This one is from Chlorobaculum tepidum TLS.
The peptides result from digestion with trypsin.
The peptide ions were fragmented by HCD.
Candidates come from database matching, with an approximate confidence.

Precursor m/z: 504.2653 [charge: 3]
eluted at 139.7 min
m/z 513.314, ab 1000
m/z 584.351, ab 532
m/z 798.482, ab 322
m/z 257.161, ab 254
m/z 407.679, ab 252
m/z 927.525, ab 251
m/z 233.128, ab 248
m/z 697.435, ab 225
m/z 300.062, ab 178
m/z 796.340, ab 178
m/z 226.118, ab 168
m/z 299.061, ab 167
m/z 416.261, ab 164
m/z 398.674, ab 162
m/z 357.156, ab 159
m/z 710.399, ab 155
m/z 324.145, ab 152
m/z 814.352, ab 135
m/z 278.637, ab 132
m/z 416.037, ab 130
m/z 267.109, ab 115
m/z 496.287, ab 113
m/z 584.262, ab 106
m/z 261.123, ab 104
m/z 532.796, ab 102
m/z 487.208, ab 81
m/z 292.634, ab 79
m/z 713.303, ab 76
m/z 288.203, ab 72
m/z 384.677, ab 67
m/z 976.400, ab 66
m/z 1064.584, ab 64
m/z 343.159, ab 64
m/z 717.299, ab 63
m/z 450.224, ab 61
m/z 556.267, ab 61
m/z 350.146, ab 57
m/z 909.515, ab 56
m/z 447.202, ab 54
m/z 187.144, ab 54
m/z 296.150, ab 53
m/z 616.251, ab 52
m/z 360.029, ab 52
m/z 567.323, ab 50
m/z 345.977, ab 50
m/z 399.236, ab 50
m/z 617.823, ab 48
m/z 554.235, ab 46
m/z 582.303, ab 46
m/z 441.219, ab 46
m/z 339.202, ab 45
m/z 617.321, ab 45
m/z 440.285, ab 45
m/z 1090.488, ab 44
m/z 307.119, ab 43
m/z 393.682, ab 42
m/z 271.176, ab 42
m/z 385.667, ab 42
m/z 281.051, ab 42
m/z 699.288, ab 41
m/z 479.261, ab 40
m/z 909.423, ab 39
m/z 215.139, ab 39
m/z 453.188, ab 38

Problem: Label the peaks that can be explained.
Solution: 187.144 [int. TI-CO], 215.139 [int. TI], 226.118 [int. PQ], 233.128 [a2+], 257.161 [y4++], 261.123 [b2+], 267.109 [int. HE], 271.176 [y2-NH3+], 288.203 [y2+], 292.634 [b4++], 296.150 [int. WH-CO], 324.145 [int. WH], 339.202 [int. PQI], 357.156 [b5++], 398.674 [b6-H2O++], 399.236 [y3-NH3+], 407.679 [b6++], 416.261 [y3+], 447.202 [b3+], 453.188 [int. WHE], 487.208 [int. YWH], 496.287 [y4-NH3+], 513.314 [y4+], 532.796 [y9++], 554.235 [int. WHET], 556.267 [a4+], 567.323 [y5-NH3+], 584.262 [b4+], 584.351 [y5+], 616.251 [int. YWHE], 617.321 [y10-NH3++], 617.823 [y10-NH3++ M+1], 697.435 [y6+], 713.303 [b5+], 796.340 [b6-H2O+], 798.482 [y7+], 814.352 [b6+], 909.423 [b7-H2O+], 909.515 [y8-H2O+], 927.525 [y8+], 1064.584 [y9+]

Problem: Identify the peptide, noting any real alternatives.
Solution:
* PYWHETIAPQIR, 99%